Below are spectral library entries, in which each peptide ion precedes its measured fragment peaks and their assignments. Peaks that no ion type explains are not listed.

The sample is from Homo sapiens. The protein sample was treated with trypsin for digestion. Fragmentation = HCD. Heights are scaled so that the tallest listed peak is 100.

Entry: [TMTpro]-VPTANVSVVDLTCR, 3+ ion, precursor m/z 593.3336
mass = 158.092; int = 4; label = y1-NH3 / mass = 159.113; int = 11; label = internal VS-CO
mass = 175.119; int = 13; label = y1 / mass = 186.087; int = 9; label = internal AN
mass = 187.108; int = 10; label = internal VS / mass = 261.102; int = 5; label = y2-NH3
mass = 305.216; int = 7; label = tag ion / mass = 362.149; int = 6; label = y3-NH3
mass = 376.290; int = 15; label = a1 / mass = 379.176; int = 6; label = y3
mass = 384.188; int = 8; label = internal PTAN / mass = 404.284; int = 100; label = b1
mass = 492.259; int = 42; label = y4 / mass = 584.374; int = 20; label = b3-H2O
mass = 602.384; int = 31; label = b3 / mass = 607.286; int = 27; label = y5
mass = 645.427; int = 5; label = a4 / mass = 655.411; int = 4; label = b4-H2O
mass = 673.421; int = 37; label = b4 / mass = 706.354; int = 48; label = y6
mass = 759.470; int = 5; label = a5 / mass = 787.464; int = 46; label = b5
mass = 805.422; int = 25; label = y7 / mass = 892.454; int = 67; label = y8
mass = 955.554; int = 6; label = b7-H2O / mass = 991.522; int = 7; label = y9
Probability: 99%

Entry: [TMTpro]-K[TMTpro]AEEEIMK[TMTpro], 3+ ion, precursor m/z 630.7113
mass = 305.215; int = 32; label = tag ion / mass = 369.263; int = 14; label = b1++
mass = 451.320; int = 55; label = y1 / mass = 469.303; int = 18; label = b3++
mass = 533.824; int = 21; label = b4++ / mass = 582.357; int = 53; label = y2
mass = 598.344; int = 100; label = b5++ / mass = 654.886; int = 40; label = b6++
mass = 695.442; int = 26; label = y3 / mass = 720.405; int = 23; label = b7++
mass = 737.521; int = 17; label = b1 / mass = 824.487; int = 16; label = y4
mass = 953.534; int = 15; label = y5 / mass = 1082.581; int = 18; label = y6
mass = 1153.611; int = 30; label = y7 / mass = 1195.683; int = 31; label = b5
Probability: 99%